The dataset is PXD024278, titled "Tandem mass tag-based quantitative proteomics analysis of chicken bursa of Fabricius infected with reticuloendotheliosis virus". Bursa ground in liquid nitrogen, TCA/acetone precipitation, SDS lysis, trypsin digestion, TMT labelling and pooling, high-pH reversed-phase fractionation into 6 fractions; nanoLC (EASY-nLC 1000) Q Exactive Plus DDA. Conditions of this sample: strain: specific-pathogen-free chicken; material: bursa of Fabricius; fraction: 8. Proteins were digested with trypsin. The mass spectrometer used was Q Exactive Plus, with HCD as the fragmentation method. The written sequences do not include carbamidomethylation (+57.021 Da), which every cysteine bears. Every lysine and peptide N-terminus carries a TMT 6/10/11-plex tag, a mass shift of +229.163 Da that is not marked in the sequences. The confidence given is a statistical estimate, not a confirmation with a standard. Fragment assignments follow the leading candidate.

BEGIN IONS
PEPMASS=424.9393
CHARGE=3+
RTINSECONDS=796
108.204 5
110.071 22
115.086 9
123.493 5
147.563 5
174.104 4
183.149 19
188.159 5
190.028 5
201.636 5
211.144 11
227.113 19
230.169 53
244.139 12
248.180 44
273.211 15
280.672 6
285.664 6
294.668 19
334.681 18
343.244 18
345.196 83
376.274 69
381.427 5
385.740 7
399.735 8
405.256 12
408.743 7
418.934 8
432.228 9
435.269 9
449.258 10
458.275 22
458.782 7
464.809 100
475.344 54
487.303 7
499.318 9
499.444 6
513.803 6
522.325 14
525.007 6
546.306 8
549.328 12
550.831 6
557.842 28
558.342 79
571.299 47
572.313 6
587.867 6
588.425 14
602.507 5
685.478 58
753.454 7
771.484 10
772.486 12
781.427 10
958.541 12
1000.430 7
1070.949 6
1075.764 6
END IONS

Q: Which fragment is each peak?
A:
m/z 376.274: y1 +K
m/z 475.344: y2 +V
m/z 588.425: y3 +L
m/z 685.478: y4 +P
m/z 343.244: y4^2
m/z 464.809: y6^2 +SR
m/z 345.196: b1 +N[+0.9840]
m/z 432.228: b2 +S
m/z 294.668: b3^2 +R
m/z 399.735: b5^2 +PL
m/z 571.299: b3-NH3
m/z 285.664: b3-H2O^2
m/z 334.681: b4-NH3^2
m/z 418.934: p-H2O^3
m/z 183.149: internal PL-CO
m/z 211.144: internal PL
m/z 244.139: internal SR
m/z 230.169: whole tag

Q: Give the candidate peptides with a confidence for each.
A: N[+0.9840]SRPLVK
Estimated confidence: very strong, 99%

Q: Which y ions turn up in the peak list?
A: y1, y2, y3, y4 and y6.

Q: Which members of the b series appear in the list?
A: b1, b2, b3 and b5.

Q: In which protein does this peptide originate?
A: Ubiquitin recognition factor in ER-associated degradation protein 1 (UFD1, A0A8V0ZZT4), residues 351 to 357 (other genes whose proteins hold it: 1).

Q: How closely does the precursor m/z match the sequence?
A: Theoretical m/z = 424.9395, thus error = -0.5 ppm.